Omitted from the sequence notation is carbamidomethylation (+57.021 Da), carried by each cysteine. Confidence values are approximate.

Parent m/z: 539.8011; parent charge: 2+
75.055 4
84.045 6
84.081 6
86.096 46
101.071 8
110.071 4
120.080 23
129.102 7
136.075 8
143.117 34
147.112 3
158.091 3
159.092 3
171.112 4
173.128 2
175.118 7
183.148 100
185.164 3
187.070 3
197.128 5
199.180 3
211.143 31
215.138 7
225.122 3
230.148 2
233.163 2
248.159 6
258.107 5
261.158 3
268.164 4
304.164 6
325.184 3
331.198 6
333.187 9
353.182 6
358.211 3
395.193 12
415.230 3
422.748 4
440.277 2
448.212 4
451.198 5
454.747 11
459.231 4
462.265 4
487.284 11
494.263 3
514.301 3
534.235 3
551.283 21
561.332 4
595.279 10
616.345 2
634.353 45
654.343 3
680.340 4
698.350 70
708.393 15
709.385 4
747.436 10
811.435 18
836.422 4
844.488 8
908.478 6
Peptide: GIPIFGVM(+15.99)TK
How sure: 99%
Alternatives: -
Elemental formula: C50H83N11O13S; Monoisotopic mass: 1077.5893 Da; Backbone bonds with an ion: 8 of 9; Precursor neutral mass: 1077.588 Da; Order not fixed by the main ion series: G1-I2
Peak assignments:
y6: 698.350
imm. L/I: 86.096
y6-CH4SO: 634.353
a2: 143.117
imm. F: 120.080
y5: 551.283
y7: 811.435
y3: 395.193
y8++: 454.747
y5-CH4SO: 487.284
y7-CH4SO: 747.436
y8-CH4SO: 844.488
y1-H2O: 129.102
imm. K-NH3: 84.081
y8: 908.478
internal-FGV: 304.164
y2: 248.159
y3-CH4SO: 331.198
internal-FGVM(+15.99): 451.198
b3: 268.164
b2: 171.112
y8-CH4SO++: 422.748
y6-H2O: 680.340
y1: 147.112
internal-PIFG: 415.230
internal-PIF: 358.211
y4: 494.263
internal-PIFGV: 514.301
y2-H2O: 230.148

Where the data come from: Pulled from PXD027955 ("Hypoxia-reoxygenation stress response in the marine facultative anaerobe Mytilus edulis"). Sample: Mytilus edulis. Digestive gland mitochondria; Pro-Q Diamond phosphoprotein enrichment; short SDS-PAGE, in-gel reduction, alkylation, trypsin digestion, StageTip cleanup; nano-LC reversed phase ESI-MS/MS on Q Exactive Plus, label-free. Experimental condition: material: digestive gland mitochondria; extract: phosphoprotein enrichment; treatment: normoxic control. Digest: trypsin.